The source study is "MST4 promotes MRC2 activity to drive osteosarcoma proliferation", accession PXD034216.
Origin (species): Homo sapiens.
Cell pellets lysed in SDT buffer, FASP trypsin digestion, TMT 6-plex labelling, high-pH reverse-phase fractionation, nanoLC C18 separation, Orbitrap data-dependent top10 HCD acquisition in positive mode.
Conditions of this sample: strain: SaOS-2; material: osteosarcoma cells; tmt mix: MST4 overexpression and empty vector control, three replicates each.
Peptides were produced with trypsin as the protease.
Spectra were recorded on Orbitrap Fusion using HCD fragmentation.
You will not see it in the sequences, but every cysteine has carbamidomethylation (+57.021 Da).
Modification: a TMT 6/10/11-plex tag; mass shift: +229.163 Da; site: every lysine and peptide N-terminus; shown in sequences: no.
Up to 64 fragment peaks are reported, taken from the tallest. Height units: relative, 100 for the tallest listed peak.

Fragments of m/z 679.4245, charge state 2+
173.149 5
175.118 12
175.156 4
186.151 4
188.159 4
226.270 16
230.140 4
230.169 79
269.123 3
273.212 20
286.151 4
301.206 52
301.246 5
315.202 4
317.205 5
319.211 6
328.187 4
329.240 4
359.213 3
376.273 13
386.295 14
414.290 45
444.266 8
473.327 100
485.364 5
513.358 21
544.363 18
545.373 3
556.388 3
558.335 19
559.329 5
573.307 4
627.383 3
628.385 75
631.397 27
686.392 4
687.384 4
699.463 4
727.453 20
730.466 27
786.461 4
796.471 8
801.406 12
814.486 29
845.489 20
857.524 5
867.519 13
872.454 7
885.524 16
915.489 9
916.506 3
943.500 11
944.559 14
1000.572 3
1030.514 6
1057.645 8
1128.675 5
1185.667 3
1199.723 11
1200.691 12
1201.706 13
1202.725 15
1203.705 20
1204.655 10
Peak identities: y_1 at 376.273 | y_2 at 473.327 | y_3 at 544.363 | y_4 at 631.397 | y_5 at 730.466 | y_6 at 845.489 | y_7 at 944.559 | y_8 at 1057.645 | b_1 at 301.206 | b_2 at 414.290 | b_3 at 513.358 | b_4 at 628.385 | b_5 at 727.453 | b_6 at 814.486 | b_7 at 885.524 | b_6-H2O at 796.471 | b_7-H2O at 867.519 | a_1 at 273.212 | a_2 at 386.295 | a_3 at 485.364 | a_5 at 699.463 | a_7 at 857.524 | int LVD at 328.187 | whole tag at 230.169
Proposed sequence: ALVDVSAPK (almost certain)
Modifications: only the fixed ones; Molecular formula: C56[13C]8H110N12[15N]2O17; Bonds covered: 8 of 8; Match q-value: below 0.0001; Taxon: Homo sapiens